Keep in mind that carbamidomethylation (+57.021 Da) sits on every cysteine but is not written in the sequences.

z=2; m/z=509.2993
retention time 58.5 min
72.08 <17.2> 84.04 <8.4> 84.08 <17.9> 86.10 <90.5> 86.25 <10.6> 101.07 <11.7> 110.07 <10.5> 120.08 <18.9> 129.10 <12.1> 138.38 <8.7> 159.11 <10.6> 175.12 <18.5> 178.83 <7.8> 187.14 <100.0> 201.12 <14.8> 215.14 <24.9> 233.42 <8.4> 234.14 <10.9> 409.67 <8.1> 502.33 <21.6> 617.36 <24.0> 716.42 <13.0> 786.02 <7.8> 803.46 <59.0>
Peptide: TLSVDTLLR
Confidence: very strong
Other contenders: -
Calculated monoisotopic mass: 1016.5866 Da
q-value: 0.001
Source protein: DUF1688 domain-containing protein (ASPBRDRAFT_45153, A0A1L9UDY0)
Position in protein: 167-175
Taxon: Aspergillus brasiliensis
Ions assigned: 187.14 = a2; 86.10 = imm. L/I; 803.46 = y7; 215.14 = b2; 617.36 = y5; 502.33 = y4; 175.12 = y1; 72.08 = imm. V; 201.12 = int LS; 716.42 = y6

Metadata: Biological source: Aspergillus brasiliensis CBS 101740. The sample: strain: CBS 101740; material: conidia; treatment: untreated control; dose: 0 J/cm2. Protein cleavage by trypsin. What were the spectra measured on? Q Exactive HF.